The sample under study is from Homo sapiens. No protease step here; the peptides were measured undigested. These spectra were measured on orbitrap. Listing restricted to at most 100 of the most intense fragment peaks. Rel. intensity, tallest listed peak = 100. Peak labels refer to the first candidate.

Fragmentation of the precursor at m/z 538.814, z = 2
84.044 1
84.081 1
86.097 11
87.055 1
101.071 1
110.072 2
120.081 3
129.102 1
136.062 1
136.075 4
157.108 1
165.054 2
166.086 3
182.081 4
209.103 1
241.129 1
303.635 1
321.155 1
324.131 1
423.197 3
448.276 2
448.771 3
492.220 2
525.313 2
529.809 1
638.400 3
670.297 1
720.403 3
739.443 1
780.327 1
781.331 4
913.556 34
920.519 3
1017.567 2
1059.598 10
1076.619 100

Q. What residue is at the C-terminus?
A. It is tyrosine (Y).

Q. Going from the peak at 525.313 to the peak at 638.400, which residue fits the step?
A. Observed 113.087, residue mass 113.084, matched to leucine or isoleucine (L/I).

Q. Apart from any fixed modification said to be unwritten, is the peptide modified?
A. None.

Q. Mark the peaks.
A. 182.081 (y1 +Y); 720.403 (y6); 920.519 (y8 +SI); 525.313 (b5); 638.400 (b6 +I); 739.443 (b7 +T); 448.276 (b8++ +R); 321.155 (y2-NH3); 529.809 (parent-H2O++); 1076.619 (parent); 86.097 (imm(L/I)); 136.075 (imm(Y))

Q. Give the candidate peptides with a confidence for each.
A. RSIPAITRY - very strong, 99%

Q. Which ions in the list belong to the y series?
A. y1, y6 and y8.